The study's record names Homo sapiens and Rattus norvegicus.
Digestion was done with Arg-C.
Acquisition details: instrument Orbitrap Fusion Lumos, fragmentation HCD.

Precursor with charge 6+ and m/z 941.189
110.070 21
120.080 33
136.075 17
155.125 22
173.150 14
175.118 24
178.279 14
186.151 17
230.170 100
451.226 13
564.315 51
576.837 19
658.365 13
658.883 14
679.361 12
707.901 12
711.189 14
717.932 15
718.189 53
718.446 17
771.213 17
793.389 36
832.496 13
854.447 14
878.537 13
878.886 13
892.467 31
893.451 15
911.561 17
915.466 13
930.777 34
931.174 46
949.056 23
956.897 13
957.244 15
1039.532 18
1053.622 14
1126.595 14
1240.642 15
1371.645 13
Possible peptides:
1. (tmt)-K(tmt)ESYSVYVYK(tmt)VLK(tmt)QVHPDTGISSK(tmt)AM(ox)GIMNSFVNDIFER (leaning)
2. (tmt)-K(tmt)ESYSVYVYK(tmt)VLK(tmt)QVHPDTGISSK(tmt)AMGIM(ox)NSFVNDIFER (doubtful)
Neutral mass: 5641.090 Da
Interpreted peaks for the first candidate: 175.118 -> y1, 451.226 -> y3, 564.315 -> y4, 793.389 -> y6, 892.467 -> y7, 1039.532 -> y8, 1371.645 -> y11, 576.837 -> b6(2+), 658.365 -> b7(2+), 707.901 -> b8(2+), 956.897 -> b16(3+), 110.070 -> immonium H, 120.080 -> immonium F, 136.075 -> immonium Y, 230.170 -> tag ion